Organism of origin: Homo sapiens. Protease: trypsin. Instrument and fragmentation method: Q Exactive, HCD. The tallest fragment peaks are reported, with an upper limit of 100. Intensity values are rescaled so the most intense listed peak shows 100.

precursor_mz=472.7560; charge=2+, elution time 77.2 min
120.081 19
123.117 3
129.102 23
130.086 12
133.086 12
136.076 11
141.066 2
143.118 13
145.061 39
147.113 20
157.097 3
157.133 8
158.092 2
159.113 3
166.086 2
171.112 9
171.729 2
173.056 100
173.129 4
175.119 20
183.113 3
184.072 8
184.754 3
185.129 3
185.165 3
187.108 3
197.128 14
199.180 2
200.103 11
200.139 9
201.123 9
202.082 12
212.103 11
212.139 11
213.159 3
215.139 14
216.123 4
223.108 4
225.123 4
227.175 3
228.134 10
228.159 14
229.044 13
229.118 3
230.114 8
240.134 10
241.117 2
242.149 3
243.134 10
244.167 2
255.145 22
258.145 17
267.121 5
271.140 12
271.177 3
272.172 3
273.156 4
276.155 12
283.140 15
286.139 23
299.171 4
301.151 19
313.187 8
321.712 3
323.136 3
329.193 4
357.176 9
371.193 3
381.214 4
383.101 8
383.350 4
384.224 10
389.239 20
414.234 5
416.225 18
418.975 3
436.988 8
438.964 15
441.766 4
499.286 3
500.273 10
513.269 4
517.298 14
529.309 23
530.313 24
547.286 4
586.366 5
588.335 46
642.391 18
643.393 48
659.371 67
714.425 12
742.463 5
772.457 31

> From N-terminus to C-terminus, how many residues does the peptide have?
Residue count: 8.

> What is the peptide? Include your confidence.
[Carbamyl]-ELAAQLEK (prob. 90%)

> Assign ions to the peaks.
129.102 (y1-H2O); 130.086 (y1-NH3); 145.061 (a1); 147.113 (y1); 173.056 (b1); 258.145 (a2); 271.140 (int AAQ); 276.155 (y2); 286.139 (b2); 313.187 (int AQL); 357.176 (b3); 371.193 (int QLE); 384.224 (int LAAQ); 389.239 (y3); 499.286 (y4-H2O); 500.273 (y4-NH3); 517.298 (y4); 588.335 (y5); 659.371 (y6); 772.457 (y7)

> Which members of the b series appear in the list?
b1, b2 and b3.

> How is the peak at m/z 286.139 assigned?
m/z 286.139 is labelled b2, which refers to the first 2 residues (EL), charge 1+.

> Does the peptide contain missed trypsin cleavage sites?
None were missed.